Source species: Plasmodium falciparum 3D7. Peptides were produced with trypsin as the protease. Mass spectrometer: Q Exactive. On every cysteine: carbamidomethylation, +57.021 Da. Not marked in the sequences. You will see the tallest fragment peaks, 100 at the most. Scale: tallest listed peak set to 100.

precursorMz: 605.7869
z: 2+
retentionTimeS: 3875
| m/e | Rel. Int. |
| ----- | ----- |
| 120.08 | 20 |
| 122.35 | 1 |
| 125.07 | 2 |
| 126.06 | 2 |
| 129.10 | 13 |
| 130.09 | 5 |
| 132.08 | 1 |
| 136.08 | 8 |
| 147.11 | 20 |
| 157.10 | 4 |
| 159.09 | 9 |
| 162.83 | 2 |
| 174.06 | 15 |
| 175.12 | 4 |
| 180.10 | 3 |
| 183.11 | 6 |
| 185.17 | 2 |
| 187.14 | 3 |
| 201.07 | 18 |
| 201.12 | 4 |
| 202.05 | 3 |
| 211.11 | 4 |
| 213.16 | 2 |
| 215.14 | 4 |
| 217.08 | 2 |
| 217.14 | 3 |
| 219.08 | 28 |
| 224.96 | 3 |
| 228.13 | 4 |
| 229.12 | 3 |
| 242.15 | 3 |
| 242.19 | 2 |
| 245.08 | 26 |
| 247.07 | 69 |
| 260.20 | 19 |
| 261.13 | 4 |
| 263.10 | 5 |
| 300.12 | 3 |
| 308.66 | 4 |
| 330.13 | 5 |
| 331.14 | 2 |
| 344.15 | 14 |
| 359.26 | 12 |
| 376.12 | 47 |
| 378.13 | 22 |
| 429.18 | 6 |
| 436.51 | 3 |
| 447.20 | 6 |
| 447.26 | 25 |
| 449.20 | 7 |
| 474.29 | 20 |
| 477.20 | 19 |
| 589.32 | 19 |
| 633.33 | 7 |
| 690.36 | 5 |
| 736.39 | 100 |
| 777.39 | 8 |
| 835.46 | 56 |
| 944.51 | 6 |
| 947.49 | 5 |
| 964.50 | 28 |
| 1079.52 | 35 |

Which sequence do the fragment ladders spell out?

Charge 2+ and m/z 605.7869 put the neutral mass of the precursor at 1209.559 Da.

y series, reading in from the C-terminus, initial value water plus a proton (19.018):
y1 147.11: +128.09 = K
y2 260.20: +113.09 = L/I
y3 359.26: +99.06 = V
y4 474.29: +115.03 = D
y5 589.32: +115.03 = D
y6 736.39: +147.07 = F
y7 835.46: +99.07 = V
y8 964.50: +129.04 = E
y9 1079.52: +115.02 = D
How far from the last y ion to MH+? 131.05 = M

b series (read from the N-terminus; start 1.007, a proton):
b2 247.07: +246.06 = possibly D + M (order not shown)
b3 376.12: +129.05 = E

Assigned peptide MDEVFDDVLK, theoretical mass 1209.559 Da. The masses do not tell L from I, so that choice is not read from the ladders.

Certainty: 99%
Interpreted peaks:
120.08,imm F
129.10,y1-H2O
130.09,y1-NH3
147.11,y1
185.17,internal VL-CO
201.12,internal EV-CO
211.11,internal EV-H2O
213.16,internal VL
217.08,internal DE-CO
219.08,a2
229.12,internal EV
242.19,y2-H2O
245.08,internal DE
247.07,b2
260.20,y2
263.10,internal FD
330.13,internal DDV
344.15,internal DEV
359.26,y3
376.12,b3
378.13,internal FDD
474.29,y4
477.20,internal VFDD
589.32,y5
736.39,y6
835.46,y7
964.50,y8
1079.52,y9